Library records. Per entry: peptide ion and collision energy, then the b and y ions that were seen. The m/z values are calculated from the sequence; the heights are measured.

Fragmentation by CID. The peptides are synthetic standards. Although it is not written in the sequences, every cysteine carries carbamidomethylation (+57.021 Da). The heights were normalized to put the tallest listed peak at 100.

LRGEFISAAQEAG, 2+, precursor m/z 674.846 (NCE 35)
270.19 2 b2
276.12 3 y3
404.18 5 y4
437.74 1 b8++
456.26 5 b4
473.26 4 b9++
475.21 7 y5
537.29 16 b10++
546.25 7 y6
601.81 83 b11++
603.32 11 b5
618.30 1 y12++
633.28 21 y7
637.33 100 b12++
716.41 47 b6
746.37 5 y8
803.44 11 b7
874.48 26 b8
893.44 3 y9
945.52 29 b9
1073.57 23 b10
1079.50 2 y11
1202.62 3 b11

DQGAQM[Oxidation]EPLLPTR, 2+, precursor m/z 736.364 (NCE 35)
244.09 5 b2
276.17 2 y2
301.11 2 b3
372.15 6 b4
373.22 99 y3
486.30 16 y4
500.21 3 b5
550.79 3 y9++
599.39 1 y5
614.82 12 y11++
647.25 5 b6
678.85 5 y12++
696.44 32 y6
776.29 16 b7
825.48 12 y7
972.52 13 y8
986.42 10 b9
1099.51 100 b10
1100.58 46 y9
1171.61 2 y10
1228.64 13 y11
1297.61 2 b12

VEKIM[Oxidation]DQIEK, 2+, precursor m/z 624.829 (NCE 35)
229.12 5 b2
276.16 5 y2
357.21 7 b3
389.24 5 y3
430.71 1 b7++
470.30 19 b4
510.77 100 y8++
517.30 56 y4
575.29 21 y9++
617.33 6 b5
632.33 8 y5
732.36 54 b6
779.36 37 y6
860.42 5 b7
892.44 48 y7
973.50 8 b8
1020.54 17 y8
1102.54 13 b9

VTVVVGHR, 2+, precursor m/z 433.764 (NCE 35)
175.12 7 y1
201.12 23 b2
234.64 4 y4++
284.17 8 y5++
300.19 17 b3
312.18 12 y2
333.71 89 y6++
346.71 4 b7++
369.20 86 y3
384.23 56 y7++
399.26 40 b4
468.27 100 y4
498.33 12 b5
555.35 5 b6
567.34 84 y5
666.40 68 y6
692.41 6 b7
767.45 7 y7